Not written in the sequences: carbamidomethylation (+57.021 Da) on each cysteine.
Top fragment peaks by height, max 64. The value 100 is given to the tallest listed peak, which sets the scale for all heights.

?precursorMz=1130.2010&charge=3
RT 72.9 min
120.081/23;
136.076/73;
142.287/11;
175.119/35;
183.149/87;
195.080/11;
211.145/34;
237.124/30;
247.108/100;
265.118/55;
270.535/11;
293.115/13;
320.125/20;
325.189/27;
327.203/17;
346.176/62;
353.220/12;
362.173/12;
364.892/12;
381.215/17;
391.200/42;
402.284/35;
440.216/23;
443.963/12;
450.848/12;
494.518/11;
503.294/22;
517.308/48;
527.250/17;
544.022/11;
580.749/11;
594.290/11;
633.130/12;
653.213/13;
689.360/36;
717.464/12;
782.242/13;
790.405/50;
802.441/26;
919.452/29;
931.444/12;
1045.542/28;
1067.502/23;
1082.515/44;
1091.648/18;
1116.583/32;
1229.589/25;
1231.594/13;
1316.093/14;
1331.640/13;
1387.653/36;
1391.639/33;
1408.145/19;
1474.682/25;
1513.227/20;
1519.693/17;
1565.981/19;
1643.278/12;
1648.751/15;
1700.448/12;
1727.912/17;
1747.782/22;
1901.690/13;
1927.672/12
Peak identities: {"y1": 175.12, "y3": 402.28, "y4": 517.31, "y7": 790.41, "y8": 919.45, "y9": 1082.52, "y10": 1229.59, "y12": 1387.65, "y13": 1474.68, "y16": 1747.78, "y24^2": 1316.09, "y26^2": 1408.15, "b2": 265.12, "b2-H2O": 247.11, "b3-H2O": 346.18, "a2": 237.12, "int PL-CO": 183.15, "int PL": 211.15, "int YE": 293.12, "int PVQ": 325.19, "int PSPV": 381.22, "int PVQD": 440.22, "int PVQDS": 527.25, "immonium F": 120.08, "immonium Y": 136.08}
Rank 1: YTVPLPSPVQDSEN(+0.98)LSGESGTFYEGTDDKVR [0.45] or YTVPLPSPVQDSENLSGESGTFYEGTDDKVR with an M+1 precursor [0.25] or YTVPLPSPVQ(+0.98)DSENLSGESGTFYEGTDDKVR [0.20]
Protein: Microtubule-associated protein 2 (MAP2, P11137)
Position in protein: 875-905
Precursor neutral mass: 3387.581 Da

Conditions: The sample was obtained from Homo sapiens. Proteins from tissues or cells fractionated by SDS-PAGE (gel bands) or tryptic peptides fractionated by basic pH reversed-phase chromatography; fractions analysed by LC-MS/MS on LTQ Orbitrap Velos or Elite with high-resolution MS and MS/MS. The sample: clinical group: histologically normal; time: adult; material: frontal cortex; extract: SDS-PAGE gel protein fractionation; method: gel fractionation, LTQ Orbitrap Elite; fraction: 02. The protein sample was treated with trypsin for digestion. The data were collected using HCD fragmentation.